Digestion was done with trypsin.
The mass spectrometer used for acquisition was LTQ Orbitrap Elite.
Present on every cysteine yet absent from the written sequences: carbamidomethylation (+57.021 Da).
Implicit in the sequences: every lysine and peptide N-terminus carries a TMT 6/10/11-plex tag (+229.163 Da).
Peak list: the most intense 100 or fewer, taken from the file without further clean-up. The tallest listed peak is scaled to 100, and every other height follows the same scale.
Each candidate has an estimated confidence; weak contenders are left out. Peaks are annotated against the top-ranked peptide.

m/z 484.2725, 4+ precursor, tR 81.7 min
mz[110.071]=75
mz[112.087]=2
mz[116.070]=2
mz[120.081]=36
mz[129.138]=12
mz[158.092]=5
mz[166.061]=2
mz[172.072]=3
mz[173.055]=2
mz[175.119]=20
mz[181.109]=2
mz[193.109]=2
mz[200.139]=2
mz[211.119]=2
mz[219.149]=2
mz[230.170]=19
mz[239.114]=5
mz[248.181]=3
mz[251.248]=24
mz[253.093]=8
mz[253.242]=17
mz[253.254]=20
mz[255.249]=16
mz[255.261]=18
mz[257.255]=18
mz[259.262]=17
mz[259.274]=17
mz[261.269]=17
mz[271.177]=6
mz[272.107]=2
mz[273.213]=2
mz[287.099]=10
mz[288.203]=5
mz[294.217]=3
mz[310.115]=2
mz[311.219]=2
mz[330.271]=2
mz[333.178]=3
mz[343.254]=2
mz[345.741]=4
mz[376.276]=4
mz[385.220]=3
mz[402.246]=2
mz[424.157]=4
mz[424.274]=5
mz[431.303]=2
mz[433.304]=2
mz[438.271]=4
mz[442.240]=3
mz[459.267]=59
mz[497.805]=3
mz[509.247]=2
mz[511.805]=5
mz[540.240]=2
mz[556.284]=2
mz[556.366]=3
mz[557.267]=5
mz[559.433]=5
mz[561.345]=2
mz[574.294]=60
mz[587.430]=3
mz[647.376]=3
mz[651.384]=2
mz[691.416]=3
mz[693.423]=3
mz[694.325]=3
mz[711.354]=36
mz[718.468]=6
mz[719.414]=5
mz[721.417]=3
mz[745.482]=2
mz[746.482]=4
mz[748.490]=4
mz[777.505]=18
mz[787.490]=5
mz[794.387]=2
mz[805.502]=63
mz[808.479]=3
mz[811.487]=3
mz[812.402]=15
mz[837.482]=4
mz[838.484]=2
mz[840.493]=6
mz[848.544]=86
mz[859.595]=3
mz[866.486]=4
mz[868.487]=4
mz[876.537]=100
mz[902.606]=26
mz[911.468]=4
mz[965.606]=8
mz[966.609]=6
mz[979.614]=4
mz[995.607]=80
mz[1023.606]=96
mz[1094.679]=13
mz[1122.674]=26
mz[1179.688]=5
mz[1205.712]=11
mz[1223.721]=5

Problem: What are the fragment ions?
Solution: immonium H (110.071), immonium R-NH3 (112.087), immonium F (120.081), reporter ion (129.138), y1-NH3 (158.092), internal-GN (172.072), internal-DG (173.055), y1 (175.119), internal-TH-CO (211.119), intact tag (230.170), internal-TH (239.114), internal-HD (253.093), y2-NH3 (271.177), internal-DGN (287.099), y2 (288.203), b1^2 (294.217), internal-HDG (310.115), y3-NH3 (385.220), y3 (402.246), internal-HDGN (424.157), y4-NH3 (442.240), y4 (459.267), y5-H2O (556.284), y5-NH3 (557.267), a1 (559.433), y5 (574.294), b1 (587.430), y6-NH3 (694.325), y6 (711.354), b2 (718.468), a3 (777.505), b3-H2O (787.490), y7-H2O (794.387), b3 (805.502), y7 (812.402), a4 (848.544), b4 (876.537), y8 (911.468), a5 (995.607), b5 (1023.606), a6 (1094.679), b6 (1122.674), b7-H2O (1205.712), b7 (1223.721)

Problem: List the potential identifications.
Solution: KMSAFVTHDGNLR
P(correct): 0.90
Close rivals: nothing close

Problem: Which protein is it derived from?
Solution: Vitellinogen open beta-sheet domain-containing protein (MGAL_10B011716, A0A8B6HL13), residues 1550 to 1562; it is shared, with other genes numbering 1.